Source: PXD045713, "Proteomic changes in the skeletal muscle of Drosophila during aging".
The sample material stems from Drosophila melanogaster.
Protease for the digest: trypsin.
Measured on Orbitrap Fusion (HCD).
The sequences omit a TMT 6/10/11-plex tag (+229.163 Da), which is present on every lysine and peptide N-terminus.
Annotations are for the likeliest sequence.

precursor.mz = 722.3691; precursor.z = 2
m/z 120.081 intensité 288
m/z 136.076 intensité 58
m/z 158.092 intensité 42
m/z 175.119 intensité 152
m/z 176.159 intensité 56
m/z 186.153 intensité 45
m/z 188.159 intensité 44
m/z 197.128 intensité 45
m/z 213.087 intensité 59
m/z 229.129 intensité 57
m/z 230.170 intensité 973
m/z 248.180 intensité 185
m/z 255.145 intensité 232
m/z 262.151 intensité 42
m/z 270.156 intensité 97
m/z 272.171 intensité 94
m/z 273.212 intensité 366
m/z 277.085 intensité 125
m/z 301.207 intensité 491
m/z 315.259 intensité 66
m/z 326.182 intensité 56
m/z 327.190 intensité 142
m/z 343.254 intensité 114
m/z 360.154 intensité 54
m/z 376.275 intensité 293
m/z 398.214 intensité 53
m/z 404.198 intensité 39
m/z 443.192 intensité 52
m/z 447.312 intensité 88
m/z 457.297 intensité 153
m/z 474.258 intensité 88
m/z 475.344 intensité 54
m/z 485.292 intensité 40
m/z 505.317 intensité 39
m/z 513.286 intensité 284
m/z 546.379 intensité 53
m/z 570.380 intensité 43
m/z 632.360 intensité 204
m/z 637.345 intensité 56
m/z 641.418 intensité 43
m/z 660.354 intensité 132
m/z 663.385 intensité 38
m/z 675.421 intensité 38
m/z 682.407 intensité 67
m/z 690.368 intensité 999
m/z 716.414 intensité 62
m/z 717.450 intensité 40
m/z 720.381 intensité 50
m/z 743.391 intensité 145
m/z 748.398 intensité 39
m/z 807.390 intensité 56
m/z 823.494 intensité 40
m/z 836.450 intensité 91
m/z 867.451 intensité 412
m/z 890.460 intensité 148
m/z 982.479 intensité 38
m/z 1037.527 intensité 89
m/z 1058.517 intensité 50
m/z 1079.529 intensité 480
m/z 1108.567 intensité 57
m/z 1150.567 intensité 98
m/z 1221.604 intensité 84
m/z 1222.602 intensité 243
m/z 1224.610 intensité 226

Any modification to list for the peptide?
Yes, this peptide has oxidation on M5.

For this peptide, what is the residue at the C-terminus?
Residue: arginine (R).

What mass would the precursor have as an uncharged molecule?
By the relation M = (m/z − 1.00728) × 2, M is 1442.724 Da.

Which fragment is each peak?
m/z 175.119: y1 +R
m/z 272.171: y2 +P
m/z 637.345: y5 +FFA
m/z 301.207: b1 +A
m/z 513.286: b3 +PD
m/z 660.354: b4 +F
m/z 807.390: b5 +M(+15.99)
m/z 158.092: y1-17
m/z 255.145: y2-17
m/z 326.182: y3-17
m/z 720.381: y6-64
m/z 867.451: y7-64
m/z 982.479: y8-64
m/z 1079.529: y9-64
m/z 743.391: b5-64
m/z 890.460: b6-64
m/z 1037.527: b7-64
m/z 1108.567: b8-64
m/z 273.212: a1
m/z 485.292: a3
m/z 632.360: a4
m/z 690.368: prec-64(2+)
m/z 360.154: internal-PDF
m/z 120.081: Imm-F
m/z 230.170: whole tag

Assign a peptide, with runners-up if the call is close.
APDFM(+15.99)FFAPR
P(correct): 0.99

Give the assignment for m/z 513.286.
Ion: b3. m/z: 513.286. Corresponds to the first 3 residues (APD), charge 1+.

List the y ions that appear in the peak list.
y1, y2 and y5.